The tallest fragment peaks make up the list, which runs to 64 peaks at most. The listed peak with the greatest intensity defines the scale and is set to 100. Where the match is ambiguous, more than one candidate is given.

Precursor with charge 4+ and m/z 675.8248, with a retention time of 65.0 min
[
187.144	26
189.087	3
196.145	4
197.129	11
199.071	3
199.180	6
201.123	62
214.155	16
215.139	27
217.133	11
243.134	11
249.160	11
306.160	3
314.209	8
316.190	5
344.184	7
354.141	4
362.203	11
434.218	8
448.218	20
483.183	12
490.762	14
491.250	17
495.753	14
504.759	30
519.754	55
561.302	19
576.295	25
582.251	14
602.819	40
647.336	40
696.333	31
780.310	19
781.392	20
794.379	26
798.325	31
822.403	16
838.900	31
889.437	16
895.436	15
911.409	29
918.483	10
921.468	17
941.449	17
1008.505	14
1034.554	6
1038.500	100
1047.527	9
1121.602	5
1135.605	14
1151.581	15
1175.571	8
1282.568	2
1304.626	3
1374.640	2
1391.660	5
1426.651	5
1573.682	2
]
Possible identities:
- SEHEVSEIIDGLSEQENLEKQMR - 99%
Mods: none | Chemical formula: C111H182N32O44S | Theoretical neutral mass: 2699.2708 Da | Precursor mass error: -0.3 ppm | Explained intensity: 25% | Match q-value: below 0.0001 | Taxon: Mus musculus | Precursor neutral mass: 2699.270 Da | Residues whose order the peaks leave open: S1-H3, S6-E7, G11-L12, E14-Q15, N17-K20, M22-R23
Peak labels:
y11++	696.333
y14++	838.900
b7+	798.325
b8+	911.409
y13++	781.392
b7-H2O+	780.310
y15++	895.436
b5+	582.251
b4+	483.183
y7+	918.483
y8+	1047.527
y3+	434.218
y11+	1391.660
b3+	354.141
y10+	1304.626
y2+	306.160
a2+	189.087
b2-H2O+	199.071
y11-NH3+	1374.640
Likely also present: TVLPFSQEFQR (2+), giving b2+ 201.123, b3+ 314.209, y6+ 794.379, y7+ 941.449, y8+ 1038.500, y9+ 1151.581

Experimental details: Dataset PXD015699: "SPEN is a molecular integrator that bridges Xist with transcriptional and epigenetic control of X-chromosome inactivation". Species sampled: Mus musculus. The sample: material: nuclear extract; extract: GFP-trap immunoprecipitate. Proteins were subjected to digestion with trypsin. Mass spectrometer: Q Exactive HF-X. Fragmentation method: HCD.